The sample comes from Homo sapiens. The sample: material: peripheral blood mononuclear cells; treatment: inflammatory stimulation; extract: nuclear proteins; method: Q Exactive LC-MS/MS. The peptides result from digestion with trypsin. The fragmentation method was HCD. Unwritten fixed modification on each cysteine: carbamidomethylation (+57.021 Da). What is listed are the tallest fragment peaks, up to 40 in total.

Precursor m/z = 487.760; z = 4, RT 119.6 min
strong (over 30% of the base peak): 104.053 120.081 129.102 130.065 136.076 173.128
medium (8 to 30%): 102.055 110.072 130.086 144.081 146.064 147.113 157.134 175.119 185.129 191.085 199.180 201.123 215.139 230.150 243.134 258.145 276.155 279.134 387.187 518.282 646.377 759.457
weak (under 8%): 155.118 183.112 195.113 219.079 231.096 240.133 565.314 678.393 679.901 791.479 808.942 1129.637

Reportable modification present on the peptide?
Negative.

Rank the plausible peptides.
MSLEETKEQILKLEEK - very likely, 90%

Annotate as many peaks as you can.
102.06 is Imm-E; 104.05 is Imm-M; 129.10 is y1-H2O; 130.09 is y1-NH3; 147.11 is y1; 191.09 is a2; 219.08 is b2; 258.15 is y2-H2O; 276.16 is y2; 387.19 is y3-H2O; 518.28 is y4; 646.38 is y5; 679.90 is y11^2; 759.46 is y6; 808.94 is y13^2; 1129.64 is y9

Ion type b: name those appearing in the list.
b2.

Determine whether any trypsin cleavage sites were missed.
Yes; the enzyme missed 2, after K7 and K12.